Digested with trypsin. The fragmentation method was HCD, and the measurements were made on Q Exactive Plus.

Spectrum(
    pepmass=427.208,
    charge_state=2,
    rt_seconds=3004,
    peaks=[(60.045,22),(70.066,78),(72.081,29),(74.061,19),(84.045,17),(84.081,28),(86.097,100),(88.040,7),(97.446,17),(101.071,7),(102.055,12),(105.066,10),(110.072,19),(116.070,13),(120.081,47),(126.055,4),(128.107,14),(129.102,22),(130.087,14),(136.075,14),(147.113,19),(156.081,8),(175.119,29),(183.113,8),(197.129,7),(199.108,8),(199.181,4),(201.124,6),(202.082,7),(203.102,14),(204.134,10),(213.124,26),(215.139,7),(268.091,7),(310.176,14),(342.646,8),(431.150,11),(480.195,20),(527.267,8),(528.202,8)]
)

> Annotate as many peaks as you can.
  116.070 y1
  213.124 y2
  310.176 y3
  202.082 b2
  431.150 b4
  60.045 a1
  70.066 imm(P)
  86.097 imm(L/I)
  88.040 imm(D)

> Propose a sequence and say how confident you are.
SNNDIPPP, almost certain, 98%

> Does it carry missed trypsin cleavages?
It has none.

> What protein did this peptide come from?
Ataxin-10 (Atxn10, P28658), residues 468 to 475.